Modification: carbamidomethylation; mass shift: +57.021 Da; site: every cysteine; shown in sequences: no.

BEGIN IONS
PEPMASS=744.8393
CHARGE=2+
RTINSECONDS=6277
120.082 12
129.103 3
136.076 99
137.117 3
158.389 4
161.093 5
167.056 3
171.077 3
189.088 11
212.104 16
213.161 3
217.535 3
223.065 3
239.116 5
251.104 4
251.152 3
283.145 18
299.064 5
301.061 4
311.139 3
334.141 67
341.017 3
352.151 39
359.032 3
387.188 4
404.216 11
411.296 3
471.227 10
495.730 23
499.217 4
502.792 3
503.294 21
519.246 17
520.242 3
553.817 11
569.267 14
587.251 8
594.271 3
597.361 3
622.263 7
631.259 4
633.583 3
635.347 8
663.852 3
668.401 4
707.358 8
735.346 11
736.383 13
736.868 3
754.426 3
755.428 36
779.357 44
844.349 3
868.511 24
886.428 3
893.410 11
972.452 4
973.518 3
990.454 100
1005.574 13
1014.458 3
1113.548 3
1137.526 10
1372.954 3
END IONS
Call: TSYFPNPYN[Deamidated]QEK (prob. 0.98)
Mods: deamidation on N9
Backbone bonds with an ion: 7 of 11
Order not fixed by the main ion series: T1-S2, P7-Y8, Q10-K12
Annotated peaks: 404.216 -> y3 | 519.246 -> y4 | 779.357 -> y6 | 893.410 -> y7 | 990.454 -> y8 | 495.730 -> y8²⁺ | 1137.526 -> y9 | 569.267 -> y9²⁺ | 189.088 -> b2 | 352.151 -> b3 | 499.217 -> b4 | 129.103 -> y1-H2O | 387.188 -> y3-NH3 | 972.452 -> y8-H2O | 171.077 -> b2-H2O | 334.141 -> b3-H2O | 161.093 -> a2 | 471.227 -> a4 | 212.104 -> int. PN | 251.104 -> int. SY | 283.145 -> int. YF-CO | 311.139 -> int. YF | 587.251 -> int. PNPYN[Deamidated] | 120.082 -> immonium F | 136.076 -> immonium Y

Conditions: The sample is from Homo sapiens. Digestion of the proteins employed trypsin. The experiment used HCD for fragmentation.